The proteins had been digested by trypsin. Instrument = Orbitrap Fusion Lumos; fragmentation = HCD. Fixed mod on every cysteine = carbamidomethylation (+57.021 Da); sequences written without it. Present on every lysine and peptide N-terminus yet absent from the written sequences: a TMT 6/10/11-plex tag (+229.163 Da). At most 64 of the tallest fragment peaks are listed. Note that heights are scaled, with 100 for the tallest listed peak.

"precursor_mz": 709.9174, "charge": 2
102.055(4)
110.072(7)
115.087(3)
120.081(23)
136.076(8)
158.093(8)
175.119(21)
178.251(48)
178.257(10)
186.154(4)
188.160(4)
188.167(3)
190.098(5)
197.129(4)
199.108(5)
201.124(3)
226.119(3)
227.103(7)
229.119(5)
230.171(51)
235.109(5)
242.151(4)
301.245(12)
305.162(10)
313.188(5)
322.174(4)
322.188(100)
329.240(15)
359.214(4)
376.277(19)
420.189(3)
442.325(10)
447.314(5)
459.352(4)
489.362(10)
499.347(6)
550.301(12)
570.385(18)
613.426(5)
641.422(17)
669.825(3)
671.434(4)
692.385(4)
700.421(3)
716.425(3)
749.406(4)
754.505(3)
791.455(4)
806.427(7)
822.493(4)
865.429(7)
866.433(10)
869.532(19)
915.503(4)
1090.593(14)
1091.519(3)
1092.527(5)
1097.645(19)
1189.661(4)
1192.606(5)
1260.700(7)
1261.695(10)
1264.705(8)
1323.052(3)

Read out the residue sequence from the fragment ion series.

Since the precursor at m/z 709.9174 has charge 2+, its neutral mass is 1417.820 Da.

y ladder (C-terminus first), start = water + proton (19.018):
y1 175.119: +156.101 = R
y2 322.188: +147.069 = F
y4 550.301: +228.113 = maybe D + L/I, or E + V, or M + P; order not shown
y ion 1090.593: +540.292 = a stretch that the mass alone does not identify
Taking the last y ion from MH+ leaves 328.23 = V with the terminal +229.16

b ions, from the N-terminus, starting at a proton (1.007):
b1 329.240: +328.233 = V with the terminal +229.16
b2 442.325: +113.085 = L/I
b3 570.385: +128.060 = Q
b4 641.422: +71.037 = A
b5 754.505: +113.083 = L/I
b6 869.532: +115.027 = D
b8 1097.645: +228.113 = maybe D + L/I, or E + V, or M + P; order not shown
Gap from the last b ion to MH+ - H2O: 303.17 = maybe F + R; order not shown

From these steps alone: VLQALD[228.113 Da]FR. I and L are not distinguished.

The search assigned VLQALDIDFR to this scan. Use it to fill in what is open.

- ID: calculated 228.111, observed 228.113
The peptide's calculated mass is 1417.813 Da.

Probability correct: 99%
Annotated peaks: 120.08 -> F immonium, 158.09 -> y1-NH3, 175.12 -> y1, 201.12 -> int. LD-CO, 229.12 -> int. LD, 230.17 -> whole tag, 242.15 -> int. LQ, 301.25 -> a1, 305.16 -> y2-NH3, 313.19 -> int. LQA, 322.19 -> y2, 329.24 -> b1, 420.19 -> y3-NH3, 442.33 -> b2, 550.30 -> y4, 570.39 -> b3, 613.43 -> a4, 641.42 -> b4, 754.51 -> b5, 869.53 -> b6, 1090.59 -> y9, 1097.65 -> b8